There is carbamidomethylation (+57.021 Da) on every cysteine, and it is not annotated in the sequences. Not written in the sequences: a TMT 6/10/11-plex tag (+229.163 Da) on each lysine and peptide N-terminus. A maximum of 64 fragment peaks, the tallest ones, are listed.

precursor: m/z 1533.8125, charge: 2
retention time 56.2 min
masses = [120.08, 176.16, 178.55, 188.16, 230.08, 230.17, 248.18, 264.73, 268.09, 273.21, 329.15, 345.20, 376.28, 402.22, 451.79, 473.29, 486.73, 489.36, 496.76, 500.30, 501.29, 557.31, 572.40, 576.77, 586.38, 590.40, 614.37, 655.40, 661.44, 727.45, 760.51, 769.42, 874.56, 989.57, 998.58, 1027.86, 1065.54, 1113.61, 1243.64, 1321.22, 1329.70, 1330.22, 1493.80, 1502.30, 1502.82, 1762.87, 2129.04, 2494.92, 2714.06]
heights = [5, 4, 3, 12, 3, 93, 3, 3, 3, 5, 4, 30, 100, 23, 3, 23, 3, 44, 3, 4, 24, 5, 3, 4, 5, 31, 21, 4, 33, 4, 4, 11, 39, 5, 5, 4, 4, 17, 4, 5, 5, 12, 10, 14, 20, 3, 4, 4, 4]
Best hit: DGVLLRDDENLQM(ox)SFVDNVATLK, very high, 99%
Formula: C127[13C]8H222N32[15N]2O44S
Monoisotopic mass: 3065.6109 Da
Mass error: -0.1 ppm
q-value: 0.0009
From protein: Titin (Ttn, A2ASS6)
Residues: 7099-7121
Protein's organism: Mus musculus
Precursor neutral mass: 3065.610 Da
Peak assignments: 120.08: imm F; 230.08: internal-DN; 230.17: tag ion; 329.15: internal-VDN; 345.20: b1; 376.28: y1; 402.22: b2; 473.29: a3; 489.36: y2; 501.29: b3; 572.40: y3-H2O; 586.38: a4; 590.40: y3; 614.37: b4; 661.44: y4; 727.45: b5; 760.51: y5; 874.56: y6; 989.57: y7; 998.58: b7; 1113.61: b8

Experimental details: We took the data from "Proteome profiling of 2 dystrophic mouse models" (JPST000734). Source organism: Mus musculus. The peptides result from digestion with trypsin. Fragmentation by HCD; spectra measured on Q Exactive.